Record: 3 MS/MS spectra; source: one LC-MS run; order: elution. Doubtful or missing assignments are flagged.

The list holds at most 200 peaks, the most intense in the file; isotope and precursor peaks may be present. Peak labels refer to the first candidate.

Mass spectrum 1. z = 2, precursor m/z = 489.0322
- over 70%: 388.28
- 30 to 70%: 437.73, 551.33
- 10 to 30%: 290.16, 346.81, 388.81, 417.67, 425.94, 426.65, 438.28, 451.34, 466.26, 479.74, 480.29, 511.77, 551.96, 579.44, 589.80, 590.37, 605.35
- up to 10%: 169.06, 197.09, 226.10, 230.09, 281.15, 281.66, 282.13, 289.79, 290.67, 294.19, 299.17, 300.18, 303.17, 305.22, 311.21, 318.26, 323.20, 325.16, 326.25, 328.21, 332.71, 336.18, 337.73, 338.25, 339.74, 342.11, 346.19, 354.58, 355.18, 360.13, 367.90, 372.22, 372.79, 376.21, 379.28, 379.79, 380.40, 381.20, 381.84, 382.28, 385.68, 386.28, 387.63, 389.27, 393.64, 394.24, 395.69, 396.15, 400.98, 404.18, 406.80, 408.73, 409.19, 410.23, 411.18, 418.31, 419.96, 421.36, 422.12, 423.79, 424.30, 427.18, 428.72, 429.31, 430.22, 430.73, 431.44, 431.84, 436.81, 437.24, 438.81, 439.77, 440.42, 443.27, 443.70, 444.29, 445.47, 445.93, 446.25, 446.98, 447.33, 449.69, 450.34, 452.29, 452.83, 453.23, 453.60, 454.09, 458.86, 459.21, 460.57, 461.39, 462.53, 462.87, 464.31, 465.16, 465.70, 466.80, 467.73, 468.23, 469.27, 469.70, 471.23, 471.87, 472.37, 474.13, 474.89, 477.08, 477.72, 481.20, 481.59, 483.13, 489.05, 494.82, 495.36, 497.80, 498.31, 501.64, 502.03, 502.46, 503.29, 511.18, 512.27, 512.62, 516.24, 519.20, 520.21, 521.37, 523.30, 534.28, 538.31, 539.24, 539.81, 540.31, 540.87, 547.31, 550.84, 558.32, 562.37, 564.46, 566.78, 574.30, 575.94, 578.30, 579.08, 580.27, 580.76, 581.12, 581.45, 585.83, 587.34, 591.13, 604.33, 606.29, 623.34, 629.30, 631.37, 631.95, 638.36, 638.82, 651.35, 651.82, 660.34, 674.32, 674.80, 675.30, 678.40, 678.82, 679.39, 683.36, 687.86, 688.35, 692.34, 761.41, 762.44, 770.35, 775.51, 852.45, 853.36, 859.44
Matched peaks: no ion series assigned
Leading candidate: unassigned

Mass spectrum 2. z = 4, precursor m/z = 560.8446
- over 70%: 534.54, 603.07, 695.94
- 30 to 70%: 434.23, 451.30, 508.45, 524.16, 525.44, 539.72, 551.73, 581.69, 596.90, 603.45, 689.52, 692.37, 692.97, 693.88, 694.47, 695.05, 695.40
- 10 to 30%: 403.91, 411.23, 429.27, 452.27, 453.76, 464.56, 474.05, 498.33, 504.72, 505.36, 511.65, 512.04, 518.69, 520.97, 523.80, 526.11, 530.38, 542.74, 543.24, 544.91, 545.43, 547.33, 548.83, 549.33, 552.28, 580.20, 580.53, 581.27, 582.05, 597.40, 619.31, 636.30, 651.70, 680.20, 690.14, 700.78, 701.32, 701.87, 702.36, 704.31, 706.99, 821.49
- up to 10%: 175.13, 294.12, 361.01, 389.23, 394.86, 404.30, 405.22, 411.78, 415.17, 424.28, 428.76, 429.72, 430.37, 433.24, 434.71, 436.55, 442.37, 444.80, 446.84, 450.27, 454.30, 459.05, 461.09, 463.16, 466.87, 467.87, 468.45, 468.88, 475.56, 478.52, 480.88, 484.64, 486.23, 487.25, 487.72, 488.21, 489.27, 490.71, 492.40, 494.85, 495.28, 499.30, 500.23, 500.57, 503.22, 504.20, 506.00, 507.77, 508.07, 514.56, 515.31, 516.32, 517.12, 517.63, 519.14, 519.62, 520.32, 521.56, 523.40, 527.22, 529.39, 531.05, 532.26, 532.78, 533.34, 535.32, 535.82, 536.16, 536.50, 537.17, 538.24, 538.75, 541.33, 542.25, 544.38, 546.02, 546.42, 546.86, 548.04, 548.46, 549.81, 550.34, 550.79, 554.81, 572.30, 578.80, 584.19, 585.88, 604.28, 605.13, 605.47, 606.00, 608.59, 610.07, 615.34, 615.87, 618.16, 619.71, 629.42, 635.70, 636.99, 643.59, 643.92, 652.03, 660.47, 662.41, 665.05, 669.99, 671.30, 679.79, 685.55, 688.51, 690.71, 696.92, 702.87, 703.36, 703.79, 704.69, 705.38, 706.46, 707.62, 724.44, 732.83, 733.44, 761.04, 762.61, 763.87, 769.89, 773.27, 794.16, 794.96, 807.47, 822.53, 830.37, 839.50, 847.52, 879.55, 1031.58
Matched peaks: 175.13: y1, 498.33: y4, 724.44: y6, 821.49: y7, 1031.58: y9, 692.37: y12^2, 603.07: y16^3, 434.23: b1, 547.33: b2, 701.32: b4, 429.27: b5^2, 581.69: b13^3, 689.52: b16^3, 822.53: y7 M+1
Leading candidate: (tmtpro)-ELPGRPVRPIPPELPLR (confidence 90%)
Mass error: +0.2 ppm; Matched intensity: 15%; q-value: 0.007

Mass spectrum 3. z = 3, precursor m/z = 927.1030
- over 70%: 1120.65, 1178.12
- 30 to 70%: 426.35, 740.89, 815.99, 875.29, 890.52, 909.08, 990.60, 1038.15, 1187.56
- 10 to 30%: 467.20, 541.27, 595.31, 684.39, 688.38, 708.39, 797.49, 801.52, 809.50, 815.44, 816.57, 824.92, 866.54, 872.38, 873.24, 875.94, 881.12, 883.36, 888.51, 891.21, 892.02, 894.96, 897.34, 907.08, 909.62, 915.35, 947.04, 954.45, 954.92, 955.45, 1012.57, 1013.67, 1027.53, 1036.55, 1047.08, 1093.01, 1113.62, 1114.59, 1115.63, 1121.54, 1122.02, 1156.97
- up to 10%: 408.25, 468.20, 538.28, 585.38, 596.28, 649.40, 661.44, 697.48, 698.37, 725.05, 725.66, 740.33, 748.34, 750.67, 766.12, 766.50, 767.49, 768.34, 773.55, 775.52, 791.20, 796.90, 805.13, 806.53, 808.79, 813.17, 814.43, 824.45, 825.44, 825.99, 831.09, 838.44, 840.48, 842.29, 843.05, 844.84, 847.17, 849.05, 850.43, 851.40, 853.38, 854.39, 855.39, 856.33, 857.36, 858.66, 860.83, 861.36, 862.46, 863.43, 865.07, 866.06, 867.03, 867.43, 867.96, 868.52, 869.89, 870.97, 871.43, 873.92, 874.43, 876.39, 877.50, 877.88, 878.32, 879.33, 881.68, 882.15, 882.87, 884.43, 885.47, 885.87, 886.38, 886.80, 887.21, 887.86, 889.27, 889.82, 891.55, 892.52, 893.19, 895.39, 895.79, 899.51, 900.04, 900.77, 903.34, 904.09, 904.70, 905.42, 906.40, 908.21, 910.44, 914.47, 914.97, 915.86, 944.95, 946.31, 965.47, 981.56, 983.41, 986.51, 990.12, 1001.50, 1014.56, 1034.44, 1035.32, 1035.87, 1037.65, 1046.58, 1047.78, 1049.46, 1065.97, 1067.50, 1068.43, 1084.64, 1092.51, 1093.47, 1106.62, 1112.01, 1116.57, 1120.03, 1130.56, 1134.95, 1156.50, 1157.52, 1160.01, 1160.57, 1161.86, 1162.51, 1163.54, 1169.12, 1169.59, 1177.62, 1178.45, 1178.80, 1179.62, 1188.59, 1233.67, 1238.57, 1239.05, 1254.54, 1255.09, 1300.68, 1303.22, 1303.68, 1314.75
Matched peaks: no ion series assigned
Leading candidate: no peptide assigned

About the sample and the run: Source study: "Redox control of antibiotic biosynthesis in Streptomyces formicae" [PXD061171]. This one is from Streptomyces formicae. The sample: material: whole-cell biomass; medium: SFM agar; time: 5 days growth. Digestion: trypsin. Fragmentation was carried out by CID, with Orbitrap Eclipse as the instrument. Low-resolution MS/MS; allow 0.5 m/z on fragment masses.